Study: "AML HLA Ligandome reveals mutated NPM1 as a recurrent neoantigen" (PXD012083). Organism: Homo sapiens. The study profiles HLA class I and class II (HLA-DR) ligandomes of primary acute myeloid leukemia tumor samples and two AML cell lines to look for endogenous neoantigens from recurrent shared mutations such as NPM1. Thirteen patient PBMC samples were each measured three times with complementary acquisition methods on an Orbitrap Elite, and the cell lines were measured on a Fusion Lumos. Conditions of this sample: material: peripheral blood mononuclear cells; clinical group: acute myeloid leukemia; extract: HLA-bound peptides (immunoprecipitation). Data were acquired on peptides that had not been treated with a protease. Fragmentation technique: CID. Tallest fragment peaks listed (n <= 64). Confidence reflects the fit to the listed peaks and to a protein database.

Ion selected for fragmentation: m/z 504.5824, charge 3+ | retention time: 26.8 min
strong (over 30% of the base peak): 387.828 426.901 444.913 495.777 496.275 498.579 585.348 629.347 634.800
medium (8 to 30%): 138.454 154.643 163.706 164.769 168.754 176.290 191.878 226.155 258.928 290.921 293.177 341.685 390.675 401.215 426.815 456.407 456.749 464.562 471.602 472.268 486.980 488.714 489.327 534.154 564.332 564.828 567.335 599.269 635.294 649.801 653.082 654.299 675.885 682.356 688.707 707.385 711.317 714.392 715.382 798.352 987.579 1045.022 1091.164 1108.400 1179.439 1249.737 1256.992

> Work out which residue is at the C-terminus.
Lysine [K].

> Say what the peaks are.
226.16	y(2)-H2O
293.18	y(6)^2+
390.68	b(8)-H2O^2+
401.22	y(8)^2+
498.58	parent-H2O^3+
585.35	y(6)
599.27	b(12)^2+
634.80	b(13)^2+
649.80	y(13)^2+
654.30	b(6)
711.32	b(7)
714.39	y(7)
798.35	b(8)

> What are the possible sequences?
{"GRYYGGGSEGGRAPK": 0.99}